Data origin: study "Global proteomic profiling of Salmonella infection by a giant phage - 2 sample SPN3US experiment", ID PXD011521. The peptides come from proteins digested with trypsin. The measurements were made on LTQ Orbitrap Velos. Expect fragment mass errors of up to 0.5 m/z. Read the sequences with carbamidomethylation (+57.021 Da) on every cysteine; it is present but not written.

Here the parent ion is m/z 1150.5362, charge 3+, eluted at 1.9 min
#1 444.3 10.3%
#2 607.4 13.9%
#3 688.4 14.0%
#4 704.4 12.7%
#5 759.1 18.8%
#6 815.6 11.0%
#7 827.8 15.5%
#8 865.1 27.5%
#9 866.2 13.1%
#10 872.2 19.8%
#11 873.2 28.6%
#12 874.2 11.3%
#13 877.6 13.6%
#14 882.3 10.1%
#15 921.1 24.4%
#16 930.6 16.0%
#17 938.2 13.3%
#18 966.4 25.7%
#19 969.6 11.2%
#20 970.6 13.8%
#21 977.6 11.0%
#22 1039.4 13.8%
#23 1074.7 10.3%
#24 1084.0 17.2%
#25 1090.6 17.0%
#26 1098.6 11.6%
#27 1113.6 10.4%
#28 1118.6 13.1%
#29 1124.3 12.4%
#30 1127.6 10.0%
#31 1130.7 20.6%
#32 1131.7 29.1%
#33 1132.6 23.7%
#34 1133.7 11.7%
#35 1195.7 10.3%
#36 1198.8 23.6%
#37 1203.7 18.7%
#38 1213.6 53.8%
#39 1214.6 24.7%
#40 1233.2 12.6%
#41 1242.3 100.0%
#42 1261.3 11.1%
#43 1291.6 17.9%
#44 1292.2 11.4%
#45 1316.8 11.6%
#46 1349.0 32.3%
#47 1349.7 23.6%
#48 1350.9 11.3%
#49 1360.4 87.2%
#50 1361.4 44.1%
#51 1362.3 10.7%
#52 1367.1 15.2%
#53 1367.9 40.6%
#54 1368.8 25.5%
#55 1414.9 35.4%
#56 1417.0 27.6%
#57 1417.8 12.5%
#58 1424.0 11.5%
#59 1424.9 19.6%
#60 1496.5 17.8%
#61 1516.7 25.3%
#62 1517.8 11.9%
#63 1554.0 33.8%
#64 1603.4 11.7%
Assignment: DQVDYMDVSTQQVVSVGASLIPFLEHDDANR isolated at M+1 (tentative); alternatively DQVDYMDVSTQ(+0.98)QVVSVGASLIPFLEHDDANR (speculative); alternatively DQ(+0.98)VDYMDVSTQQVVSVGASLIPFLEHDDANR (speculative)
Precursor neutral mass: 3448.587 Da (M+1 peak)
Fragment ions for the first candidate:
1242.3 y23^2+
1213.6 y10
1414.9 y26^2+
1554.0 y28^2+
1349.0 y25^2+
966.4 b8
1214.6 y10 M+1
921.1 y17^2+
1198.8 y22^2+
1291.6 y24^2+
1496.5 y27^2+
1084.0 y20^2+
827.8 y15^2+
607.4 y10^2+
970.6 y18^2+
877.6 y16^2+
1118.6 b21^2+
1603.4 y29^2+
969.6 y8